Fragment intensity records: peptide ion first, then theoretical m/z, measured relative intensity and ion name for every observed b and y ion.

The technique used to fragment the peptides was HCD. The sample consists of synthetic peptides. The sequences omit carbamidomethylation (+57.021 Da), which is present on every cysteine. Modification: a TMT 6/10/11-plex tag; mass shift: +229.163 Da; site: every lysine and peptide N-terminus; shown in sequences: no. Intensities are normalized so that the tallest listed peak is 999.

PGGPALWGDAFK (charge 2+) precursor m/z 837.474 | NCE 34
m/z 376.276 (I 430) <y(1)>
m/z 384.244 (I 200) <b(2)>
m/z 441.266 (I 420) <b(3)>
m/z 523.344 (I 180) <y(2)>
m/z 538.319 (I 40) <b(4)>
m/z 594.381 (I 999) <y(3)>
m/z 609.356 (I 340) <b(5)>
m/z 709.408 (I 80) <y(4)>
m/z 722.440 (I 509) <b(6)>
m/z 766.430 (I 440) <y(5)>
m/z 908.519 (I 230) <b(7)>
m/z 952.509 (I 360) <y(6)>
m/z 965.541 (I 60) <b(8)>
m/z 1065.593 (I 130) <y(7)>
m/z 1080.568 (I 609) <b(9)>
m/z 1136.630 (I 30) <y(8)>
m/z 1151.605 (I 110) <b(10)>
m/z 1233.683 (I 170) <y(9)>
m/z 1290.704 (I 90) <y(10)>
m/z 1298.673 (I 100) <b(11)>
m/z 1347.726 (I 60) <y(11)>

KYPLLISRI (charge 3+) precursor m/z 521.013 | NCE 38
m/z 132.102 (I 40) <y(1)>
m/z 288.203 (I 20) <y(2)>
m/z 294.218 (I 500) <b(1)^2>
m/z 375.235 (I 140) <y(3)>
m/z 375.749 (I 859) <b(2)^2>
m/z 406.274 (I 30) <y(7)^2>
m/z 424.276 (I 110) <b(3)^2>
m/z 480.818 (I 799) <b(4)^2>
m/z 488.319 (I 240) <y(4)>
m/z 537.360 (I 999) <b(5)^2>
m/z 587.428 (I 90) <b(1)>
m/z 593.902 (I 330) <b(6)^2>
m/z 601.403 (I 290) <y(5)>
m/z 637.418 (I 270) <b(7)^2>
m/z 714.487 (I 120) <y(6)>
m/z 750.491 (I 50) <b(2)>
m/z 811.540 (I 470) <y(7)>
m/z 960.628 (I 20) <b(4)>
m/z 974.603 (I 130) <y(8)>

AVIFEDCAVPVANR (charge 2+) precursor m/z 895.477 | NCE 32
m/z 175.119 (I 250) <y(1)>
m/z 289.162 (I 60) <y(2)>
m/z 301.207 (I 779) <b(1)>
m/z 360.199 (I 100) <y(3)>
m/z 400.276 (I 999) <b(2)>
m/z 459.267 (I 20) <y(4)>
m/z 513.360 (I 639) <b(3)>
m/z 556.320 (I 599) <y(5)>
m/z 655.389 (I 90) <y(6)>
m/z 660.428 (I 240) <b(4)>
m/z 726.426 (I 80) <y(7)>
m/z 789.471 (I 190) <b(5)>
m/z 886.456 (I 729) <y(8)>
m/z 904.498 (I 360) <b(6)>
m/z 1001.483 (I 190) <y(9)>
m/z 1064.528 (I 100) <b(7)>
m/z 1130.526 (I 160) <y(10)>
m/z 1135.566 (I 250) <b(8)>
m/z 1234.634 (I 300) <b(9)>
m/z 1277.594 (I 330) <y(11)>
m/z 1390.678 (I 270) <y(12)>
m/z 1430.755 (I 20) <b(11)>
m/z 1489.747 (I 150) <y(13)>
m/z 1615.835 (I 30) <b(13)>